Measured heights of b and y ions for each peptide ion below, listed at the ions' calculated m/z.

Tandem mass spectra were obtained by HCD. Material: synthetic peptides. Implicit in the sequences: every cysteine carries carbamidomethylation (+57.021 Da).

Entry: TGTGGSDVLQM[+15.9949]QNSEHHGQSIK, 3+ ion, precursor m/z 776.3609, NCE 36
* [147.11,25] <y1>
* [159.08,100] <b2>
* [260.12,19] <b3>
* [260.20,10] <y2>
* [347.23,26] <y3>
* [403.72,4] <y7++>
* [475.29,8] <y4>
* [532.31,61] <y5>
* [568.78,3] <y10++>
* [669.37,60] <y6>
* [675.29,4] <b8>
* [706.32,17] <y12++>
* [770.35,16] <y13++>
* [806.43,40] <y7>
* [826.89,29] <y14++>
* [876.43,11] <y15++>
* [933.94,10] <y16++>
* [935.47,14] <y8>
* [977.46,9] <y17++>
* [1005.97,3] <y18++>
* [1022.50,25] <y9>
* [1034.48,11] <y19++>
* [1136.54,35] <y10>
* [1264.60,17] <y11>
* [1411.64,12] <y12>

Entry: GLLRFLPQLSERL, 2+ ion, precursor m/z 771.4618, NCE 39
* [132.10,6] <y1>
* [171.11,31] <b2>
* [284.20,20] <b3>
* [288.20,40] <y2>
* [350.73,6] <b6++>
* [399.26,14] <b7++>
* [417.25,6] <y3>
* [421.74,6] <y7++>
* [440.30,43] <b4>
* [463.28,9] <b8++>
* [504.28,14] <y4>
* [587.37,20] <b5>
* [617.36,9] <y5>
* [629.87,9] <y10++>
* [686.41,3] <y11++>
* [700.45,69] <b6>
* [705.91,20] <b12++>
* [745.42,6] <y6>
* [842.47,100] <y7>
* [925.56,37] <b8>
* [955.56,26] <y8>
* [1038.65,9] <b9>
* [1102.63,37] <y9>
* [1125.68,6] <b10>
* [1254.72,14] <b11>

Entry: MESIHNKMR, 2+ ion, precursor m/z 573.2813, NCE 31
* [175.12,25] <y1>
* [261.09,32] <b2>
* [306.16,10] <y2>
* [343.18,60] <y5++>
* [348.12,35] <b3>
* [399.72,20] <y6++>
* [434.25,18] <y3>
* [443.24,78] <y7++>
* [507.76,38] <y8++>
* [548.30,55] <y4>
* [598.27,11] <b5>
* [685.36,100] <y5>
* [798.44,15] <y6>
* [840.40,7] <b7>
* [885.47,54] <y7>
* [1014.51,16] <y8>

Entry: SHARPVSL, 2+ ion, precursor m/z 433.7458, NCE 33
* [110.07,11] <H immonium>
* [132.10,10] <y1>
* [219.13,11] <y2>
* [225.10,48] <b2>
* [226.62,4] <b4++>
* [275.15,8] <b5++>
* [296.14,4] <b3>
* [324.68,14] <b6++>
* [368.20,7] <b7++>
* [390.23,37] <y7++>
* [415.26,5] <y4>
* [452.24,7] <b4>
* [549.29,1] <b5>
* [571.36,12] <y5>
* [642.39,100] <y6>
* [648.36,9] <b6>
* [735.39,4] <b7>
* [779.45,3] <y7>

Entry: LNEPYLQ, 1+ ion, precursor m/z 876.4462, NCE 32
* [147.08,26] <y1>
* [228.13,30] <b2>
* [260.16,71] <y2>
* [357.18,28] <b3>
* [423.22,10] <y3>
* [454.23,6] <b4>
* [520.28,100] <y4>
* [617.29,20] <b5>
* [730.38,14] <b6>

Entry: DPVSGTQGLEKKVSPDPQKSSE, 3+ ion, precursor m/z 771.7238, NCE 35
* [148.06,20] <y1>
* [213.09,100] <b2>
* [235.09,8] <y2>
* [312.16,55] <b3>
* [322.12,3] <y3>
* [399.19,20] <b4>
* [444.21,5] <y8++>
* [450.22,38] <y4>
* [456.21,4] <b5>
* [487.72,2] <y9++>
* [557.26,5] <b6>
* [578.28,4] <y5>
* [601.31,2] <y11++>
* [620.83,3] <b12++>
* [665.35,4] <y12++>
* [670.36,3] <b13++>
* [675.33,73] <y6>
* [713.88,3] <b14++>
* [762.41,4] <b15++>
* [786.42,1] <y14++>
* [790.36,3] <y7>
* [814.93,3] <y15++>
* [819.92,3] <b16++>
* [878.96,2] <y16++>
* [887.41,14] <y8>
* [929.48,10] <y17++>
* [957.99,9] <y18++>
* [974.44,13] <y9>
* [1001.51,24] <y19++>
* [1051.04,7] <y20++>
* [1073.51,4] <y10>
* [1201.61,3] <y11>
* [1240.65,3] <b12>
* [1329.70,2] <y12>
* [1426.75,1] <b14>

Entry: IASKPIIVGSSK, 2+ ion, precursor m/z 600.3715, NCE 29
* [147.11,5] <y1>
* [185.13,14] <b2>
* [234.14,5] <y2>
* [272.16,6] <b3>
* [321.18,3] <y3>
* [378.20,10] <y4>
* [400.26,2] <b4>
* [400.75,7] <y8++>
* [464.79,8] <y9++>
* [477.27,9] <y5>
* [508.31,12] <y10++>
* [543.83,20] <y11++>
* [590.35,8] <y6>
* [610.39,2] <b6>
* [703.43,3] <y7>
* [723.48,3] <b7>
* [800.49,100] <y8>
* [822.54,2] <b8>
* [928.58,4] <y9>
* [1015.61,18] <y10>
* [1086.65,5] <y11>

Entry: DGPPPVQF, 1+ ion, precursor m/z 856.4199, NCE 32
* [173.06,1] <b2>
* [270.11,29] <b3>
* [294.14,6] <y2>
* [367.16,18] <b4>
* [464.21,6] <b5>
* [490.27,10] <y4>
* [563.28,7] <b6>
* [587.32,100] <y5>
* [684.37,72] <y6>
* [691.34,6] <b7>